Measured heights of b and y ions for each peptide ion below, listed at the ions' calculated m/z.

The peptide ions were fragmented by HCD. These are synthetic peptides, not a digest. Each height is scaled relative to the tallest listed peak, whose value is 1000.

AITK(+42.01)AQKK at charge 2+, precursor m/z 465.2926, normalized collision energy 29
147.113 ... 200 (y(1))
185.128 ... 270 (b(2))
275.208 ... 80 (y(2))
286.176 ... 20 (b(3))
322.708 ... 20 (y(5)++)
373.232 ... 470 (y(6)++)
403.266 ... 20 (y(3))
429.774 ... 170 (y(7)++)
456.282 ... 190 (b(4))
474.303 ... 210 (y(4))
527.319 ... 20 (b(5))
644.409 ... 200 (y(5))
745.457 ... 1000 (y(6))

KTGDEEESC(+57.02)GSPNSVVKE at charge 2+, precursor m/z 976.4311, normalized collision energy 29
230.150 ... 80 (b(2))
276.155 ... 1000 (y(2))
287.171 ... 20 (b(3))
375.224 ... 500 (y(3))
402.198 ... 280 (b(4))
474.292 ... 80 (y(4))
531.241 ... 90 (b(5))
561.324 ... 100 (y(5))
590.725 ... 30 (b(11)++)
639.251 ... 20 (b(12)++)
660.284 ... 140 (b(6))
675.367 ... 20 (y(6))
696.273 ... 70 (b(13)++)
739.789 ... 300 (b(14)++)
772.420 ... 360 (y(7))
775.836 ... 20 (y(14)++)
789.326 ... 310 (b(7))
838.857 ... 80 (b(16)++)
859.452 ... 70 (y(8))
861.860 ... 10 (y(16)++)
876.358 ... 110 (b(8))
902.905 ... 60 (b(17)++)
912.384 ... 100 (y(17)++)
916.473 ... 140 (y(9))
1036.389 ... 90 (b(9))
1076.504 ... 100 (y(10))
1093.410 ... 70 (b(10))
1163.536 ... 160 (y(11))
1180.442 ... 390 (b(11))
1292.579 ... 70 (y(12))
1391.538 ... 20 (b(13))
1421.621 ... 20 (y(13))

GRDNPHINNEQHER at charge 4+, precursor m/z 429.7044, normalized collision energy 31
175.119 ... 322 (y(1))
221.114 ... 250 (y(3)++)
285.143 ... 36 (y(4)++)
304.162 ... 482 (y(2))
329.157 ... 143 (b(3))
339.159 ... 679 (b(6)++)
383.179 ... 54 (b(10)+++)
392.855 ... 71 (y(9)+++)
395.701 ... 250 (b(7)++)
406.686 ... 54 (y(6)++)
425.206 ... 286 (y(10)+++)
441.220 ... 1000 (y(3))
443.200 ... 911 (b(4))
452.723 ... 500 (b(8)++)
463.707 ... 250 (y(7)++)
509.744 ... 607 (b(9)++)
520.249 ... 179 (y(8)++)
540.253 ... 196 (b(5))
569.279 ... 322 (y(4))
574.266 ... 393 (b(10)++)
588.779 ... 179 (y(9)++)
638.295 ... 54 (b(11)++)
677.311 ... 286 (b(6))
698.322 ... 71 (y(5))
790.395 ... 71 (b(7))
812.365 ... 71 (y(6))
926.407 ... 196 (y(7))

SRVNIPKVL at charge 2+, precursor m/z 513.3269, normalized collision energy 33
132.102 ... 60 (y(1))
231.170 ... 140 (y(2))
244.140 ... 10 (b(2))
285.672 ... 20 (b(5)++)
334.198 ... 60 (b(6)++)
359.265 ... 20 (y(3))
398.245 ... 40 (b(7)++)
447.780 ... 600 (b(8)++)
456.318 ... 60 (y(4))
457.252 ... 140 (b(4))
570.336 ... 1000 (b(5))
667.389 ... 10 (b(6))
795.484 ... 460 (b(7))
894.552 ... 20 (b(8))

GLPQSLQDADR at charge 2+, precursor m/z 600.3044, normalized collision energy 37
171.113 ... 50 (b(2))
175.119 ... 480 (y(1))
268.166 ... 30 (b(3))
290.146 ... 30 (y(2))
361.183 ... 310 (y(3))
476.210 ... 130 (y(4))
515.252 ... 220 (y(9)++)
604.269 ... 180 (y(5))
717.353 ... 200 (y(6))
804.385 ... 1000 (y(7))
932.443 ... 320 (y(8))
1029.496 ... 270 (y(9))

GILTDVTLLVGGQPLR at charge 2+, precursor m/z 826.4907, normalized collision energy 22
171.113 ... 30 (b(2))
175.119 ... 80 (y(1))
284.197 ... 60 (b(3))
385.256 ... 480 (y(3))
500.271 ... 50 (b(5))
513.314 ... 120 (y(4))
570.336 ... 340 (y(5))
599.340 ... 200 (b(6))
627.357 ... 1000 (y(6))
684.896 ... 40 (y(13)++)
700.388 ... 120 (b(7))
726.426 ... 560 (y(7))
741.438 ... 70 (y(14)++)
813.472 ... 230 (b(8))
839.510 ... 470 (y(8))
926.556 ... 310 (b(9))
952.594 ... 200 (y(9))
1025.624 ... 410 (b(10))
1053.641 ... 380 (y(10))
1082.646 ... 150 (b(11))
1139.667 ... 50 (b(12))
1152.710 ... 100 (y(11))
1267.726 ... 290 (b(13))
1368.785 ... 90 (y(13))
1477.862 ... 40 (b(15))

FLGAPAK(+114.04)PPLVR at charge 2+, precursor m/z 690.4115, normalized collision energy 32
175.119 ... 90 (y(1))
261.160 ... 160 (b(2))
318.181 ... 410 (b(3))
389.218 ... 60 (b(4))
412.261 ... 70 (y(6)++)
486.271 ... 20 (b(5))
496.306 ... 660 (y(8)++)
531.825 ... 40 (y(9)++)
581.377 ... 560 (y(5))
799.446 ... 30 (b(7))
823.515 ... 100 (y(6))
894.552 ... 100 (y(7))
991.605 ... 1000 (y(8))
1062.642 ... 30 (y(9))
1119.663 ... 340 (y(10))

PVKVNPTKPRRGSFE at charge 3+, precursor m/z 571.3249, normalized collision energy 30
148.060 ... 74 (y(1))
197.128 ... 167 (b(2))
325.223 ... 37 (b(3))
424.292 ... 37 (b(4))
587.820 ... 111 (y(10)++)
644.841 ... 222 (y(11)++)
694.376 ... 500 (y(12)++)
758.423 ... 1000 (y(13)++)
807.957 ... 278 (y(14)++)

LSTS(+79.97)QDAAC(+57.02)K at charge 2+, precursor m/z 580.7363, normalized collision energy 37
147.113 ... 470 (y(1))
201.123 ... 430 (b(2))
307.143 ... 1000 (y(2))
378.181 ... 520 (y(3))
449.218 ... 630 (y(4))
564.245 ... 740 (y(5))
692.303 ... 310 (y(6))
859.302 ... 160 (y(7))
1047.381 ... 90 (y(9))

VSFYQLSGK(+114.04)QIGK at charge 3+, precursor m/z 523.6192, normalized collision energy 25
147.113 ... 40 (y(1))
159.113 ... 260 (y(3)++)
187.108 ... 310 (b(2))
204.134 ... 190 (y(2))
317.218 ... 70 (y(3))
334.176 ... 20 (b(3))
372.722 ... 30 (y(6)++)
416.238 ... 70 (y(7)++)
445.277 ... 50 (y(4))
472.780 ... 50 (y(8)++)
497.239 ... 20 (b(4))
536.809 ... 130 (y(9)++)
618.341 ... 380 (y(10)++)
625.298 ... 60 (b(5))
683.362 ... 50 (b(11)++)
687.415 ... 30 (y(5))
691.875 ... 810 (y(11)++)
735.391 ... 1000 (y(12)++)
738.382 ... 20 (b(6))
744.436 ... 210 (y(6))
831.468 ... 410 (y(7))
944.552 ... 250 (y(8))
1072.611 ... 90 (y(9))
1235.674 ... 20 (y(10))

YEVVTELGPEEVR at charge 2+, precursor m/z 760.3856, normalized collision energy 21
175.119 ... 40 (y(1))
274.187 ... 50 (y(2))
293.113 ... 460 (b(2))
392.182 ... 500 (b(3))
403.230 ... 20 (y(3))
491.250 ... 230 (b(4))
515.264 ... 20 (y(9)++)
564.798 ... 20 (y(10)++)
592.298 ... 90 (b(5))
614.333 ... 100 (y(11)++)
629.325 ... 360 (y(5))
686.347 ... 1000 (y(6))
721.340 ... 160 (b(6))
799.431 ... 370 (y(7))
834.424 ... 220 (b(7))
891.446 ... 90 (b(8))
928.473 ... 190 (y(8))
1029.521 ... 490 (y(9))
1128.589 ... 230 (y(10))
1227.658 ... 110 (y(11))

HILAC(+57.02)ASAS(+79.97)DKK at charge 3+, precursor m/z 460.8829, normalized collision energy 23
147.113 ... 190 (y(1))
251.150 ... 290 (b(2))
275.208 ... 790 (y(2))
298.155 ... 540 (b(5)++)
333.673 ... 310 (b(6)++)
358.155 ... 190 (y(6)++)
364.234 ... 150 (b(3))
377.189 ... 230 (b(7)++)
390.235 ... 60 (y(3))
393.673 ... 60 (y(7)++)
435.271 ... 720 (b(4))
557.233 ... 160 (y(4))
565.749 ... 190 (y(10)++)
595.302 ... 1000 (b(5))
628.270 ... 260 (y(5))
666.339 ... 690 (b(6))
715.302 ... 690 (y(6))
753.371 ... 150 (b(7))
786.339 ... 330 (y(7))

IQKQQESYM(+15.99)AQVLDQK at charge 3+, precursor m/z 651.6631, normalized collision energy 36
147.113 ... 423 (y(1))
242.150 ... 641 (b(2))
275.171 ... 910 (y(2))
390.198 ... 987 (y(3))
421.722 ... 64 (b(7)++)
498.303 ... 218 (b(4))
503.282 ... 1000 (y(4))
602.351 ... 897 (y(5))
730.409 ... 244 (y(6))
801.446 ... 949 (y(7))
842.437 ... 103 (b(7))
856.420 ... 64 (y(14)++)
948.482 ... 321 (y(8))
1111.545 ... 90 (y(9))